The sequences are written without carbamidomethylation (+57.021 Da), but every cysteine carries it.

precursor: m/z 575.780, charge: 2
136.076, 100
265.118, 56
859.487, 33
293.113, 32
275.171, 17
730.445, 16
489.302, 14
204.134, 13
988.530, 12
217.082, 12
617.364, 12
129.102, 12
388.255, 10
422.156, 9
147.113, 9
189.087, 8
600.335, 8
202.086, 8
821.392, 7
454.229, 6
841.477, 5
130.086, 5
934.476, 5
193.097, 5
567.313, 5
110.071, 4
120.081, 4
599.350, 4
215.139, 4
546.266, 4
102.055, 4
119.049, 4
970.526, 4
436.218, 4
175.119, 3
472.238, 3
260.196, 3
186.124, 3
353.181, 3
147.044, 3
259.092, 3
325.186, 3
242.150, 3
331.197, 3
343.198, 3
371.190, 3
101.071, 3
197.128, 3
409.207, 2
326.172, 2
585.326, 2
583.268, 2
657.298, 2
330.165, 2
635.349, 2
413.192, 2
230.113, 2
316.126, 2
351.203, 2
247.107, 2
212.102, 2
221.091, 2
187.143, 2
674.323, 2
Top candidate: SELFQHFDK [fairly high, 90%]
Modified residues: none; Elemental formula: C53H75N13O16; Calculated mass: 1149.5455 Da; Matched intensity: 16%; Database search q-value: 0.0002; Protein's organism: Mus musculus
Peak identities: 147.113 y1+ +K | 409.207 y3+ +FD | 546.266 y4+ +H | 674.323 y5+ +Q | 821.392 y6+ +F | 934.476 y7+ +L | 217.082 b2+ +SE | 330.165 b3+ +L | 129.102 y1-H2O+ | 130.086 y1-NH3+ | 657.298 y5-NH3+ | 189.087 a2+ | 101.071 Imm-Q | 102.055 Imm-E | 110.071 Imm-H | 120.081 Imm-F

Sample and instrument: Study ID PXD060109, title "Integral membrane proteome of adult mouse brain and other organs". The sample analysed here came from Mus musculus. Sample conditions: genotype: wild type; material: intestine; extract: integral membrane fraction (carbonate-extracted); time: adult. Protein digestion was performed with trypsin.